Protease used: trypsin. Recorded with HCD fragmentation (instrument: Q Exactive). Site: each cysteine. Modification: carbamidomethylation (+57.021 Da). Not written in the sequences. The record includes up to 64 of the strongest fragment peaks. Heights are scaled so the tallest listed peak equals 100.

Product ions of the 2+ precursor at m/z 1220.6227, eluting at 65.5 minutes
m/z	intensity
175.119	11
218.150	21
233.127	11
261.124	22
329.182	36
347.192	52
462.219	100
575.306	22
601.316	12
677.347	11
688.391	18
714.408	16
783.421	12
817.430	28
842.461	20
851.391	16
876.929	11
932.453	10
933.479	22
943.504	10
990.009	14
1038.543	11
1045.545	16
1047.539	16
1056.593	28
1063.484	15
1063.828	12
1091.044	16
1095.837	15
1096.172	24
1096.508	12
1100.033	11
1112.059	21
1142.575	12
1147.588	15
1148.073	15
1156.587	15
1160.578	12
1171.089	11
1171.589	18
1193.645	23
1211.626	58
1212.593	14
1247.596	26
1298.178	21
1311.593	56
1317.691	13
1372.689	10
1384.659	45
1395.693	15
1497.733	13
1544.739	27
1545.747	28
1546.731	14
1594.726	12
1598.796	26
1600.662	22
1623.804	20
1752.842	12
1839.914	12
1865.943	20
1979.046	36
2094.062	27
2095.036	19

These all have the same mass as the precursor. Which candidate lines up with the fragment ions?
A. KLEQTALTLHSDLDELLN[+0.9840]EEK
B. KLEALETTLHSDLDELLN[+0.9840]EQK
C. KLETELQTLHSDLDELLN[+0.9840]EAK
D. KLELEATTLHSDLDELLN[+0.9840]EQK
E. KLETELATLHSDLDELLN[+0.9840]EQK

C = KLETELQTLHSDLDELLN[+0.9840]EAK. For the b and y ions, the match counts are 4 for A, 3 for B, 34 for C, 3 for D and 6 for E.

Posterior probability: 99%
Fragment assignments: y4 (462.219), parent-H2O(2+) (1211.626), y3 (347.192), y12 (1384.659), b17 (1979.046), y3-H2O (329.182), b9 (1056.593), y7 (817.430), b18 (2094.062), y11 (1247.596), y14 (1598.796), b10 (1193.645), y5 (575.306), b16(2+) (933.479), b19(2+) (1112.059), y2 (218.150), b14 (1623.804), b16 (1865.943), b7 (842.461), y6 (688.391), y9 (1045.545), y19-H2O(2+) (1091.044), b6 (714.408), b18(2+) (1047.539), b12 (1395.693), b20(2+) (1147.588), y20-NH3(2+) (1148.073), y20(2+) (1156.587), b17(2+) (990.009), y13 (1497.733), y10 (1160.578), b5 (601.316), y10-H2O (1142.575), b15 (1752.842), y16 (1839.914), y19(2+) (1100.033), b15(2+) (876.929), b18-H2O(2+) (1038.543), b8 (943.504), y8 (932.453)